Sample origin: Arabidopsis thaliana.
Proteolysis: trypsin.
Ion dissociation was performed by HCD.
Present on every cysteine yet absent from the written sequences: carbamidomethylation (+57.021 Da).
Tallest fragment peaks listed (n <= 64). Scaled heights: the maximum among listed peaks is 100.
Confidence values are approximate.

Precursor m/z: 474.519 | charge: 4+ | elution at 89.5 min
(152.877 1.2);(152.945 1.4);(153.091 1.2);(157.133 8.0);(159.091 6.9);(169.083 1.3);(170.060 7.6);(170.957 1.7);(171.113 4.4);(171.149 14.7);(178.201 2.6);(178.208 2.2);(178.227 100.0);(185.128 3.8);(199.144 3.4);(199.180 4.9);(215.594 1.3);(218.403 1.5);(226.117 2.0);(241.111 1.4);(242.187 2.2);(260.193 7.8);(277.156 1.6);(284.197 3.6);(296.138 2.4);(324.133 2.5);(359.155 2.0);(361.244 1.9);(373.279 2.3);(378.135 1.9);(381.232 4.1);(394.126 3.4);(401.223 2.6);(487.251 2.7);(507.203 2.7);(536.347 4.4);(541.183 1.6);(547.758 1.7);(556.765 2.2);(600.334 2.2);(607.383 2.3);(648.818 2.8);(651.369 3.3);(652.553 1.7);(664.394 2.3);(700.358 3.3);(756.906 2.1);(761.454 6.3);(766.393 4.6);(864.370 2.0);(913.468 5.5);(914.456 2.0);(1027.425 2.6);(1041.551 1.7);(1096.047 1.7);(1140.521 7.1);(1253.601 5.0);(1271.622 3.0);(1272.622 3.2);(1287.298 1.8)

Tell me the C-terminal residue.
Residue: lysine (K).

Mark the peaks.
260.193 y2 +IK
373.279 y3 +L
536.347 y4 +Y
651.369 y5 +D
766.393 y6 +D
913.468 y7 +F
1041.551 y8 +K
1271.622 y10 +DD
700.358 y11++ +K
756.906 y12++ +I
199.144 b2 +VV
1253.601 y10-H2O
171.149 a2
242.187 a3
284.197 int. VAL
359.155 int. KDD
394.126 int. DDY
487.251 int. KDDK
1272.622 y10 13C

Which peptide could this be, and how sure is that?
1. VVALIKDDKFDDYLIK (prob. 0.99)

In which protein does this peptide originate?
Signal recognition particle subunit SRP72 (At1g67680, Q9FXD4), residues 61 to 76 (not unique: other genes encoding it, 8).